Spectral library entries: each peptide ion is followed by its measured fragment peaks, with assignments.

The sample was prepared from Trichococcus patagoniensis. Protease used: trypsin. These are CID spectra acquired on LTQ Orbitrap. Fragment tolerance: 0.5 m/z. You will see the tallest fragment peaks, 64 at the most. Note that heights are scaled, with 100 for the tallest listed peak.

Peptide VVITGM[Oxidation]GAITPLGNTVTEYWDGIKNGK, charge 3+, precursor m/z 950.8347
884.7 100 [y25^3]
997.1 95 [y18^2]
1053.6 93 [y19^2]
1117.7 88 [y21^2]
1219.7 65 [y23^2]
847.2 44 [y24^3]
1270.1 39 [y24^2]
1089.1 30 [y20^2]
1326.9 25 [y25^2]
858.2 24 [b9]
1191.0 18 [y22^2]
1270.8 15
929.3 13
937.6 12 [y17-H2O^2]
878.8 11 [y25-H2O^3]
1191.7 11
616.2 11 [y6]
841.5 10 [y15^2]
885.7 9
745.2 8 [b8]
930.0 8
617.1 7
923.5 7
917.9 7
1220.7 6
1118.7 6
727.3 6 [b8-H2O]
813.2 6
1080.1 5
939.1 5
1261.5 4
941.1 4
1036.9 4
840.1 4
1081.0 4
1276.3 4
1054.7 4
1185.5 4
1108.5 4
729.2 3
1181.9 3
859.4 3 [b9 isotope]
850.6 3
1203.0 3 [b23^2]
924.2 3
802.0 3
1158.7 3
957.6 3
1128.9 3
655.9 3
1238.5 3
838.6 3
825.9 3
1107.8 3
933.3 3
922.6 3
416.1 3
1151.3 3
886.8 3
721.4 2 [b15^2]
1277.2 2
912.0 2
882.5 2
988.0 2
Match probability: 99%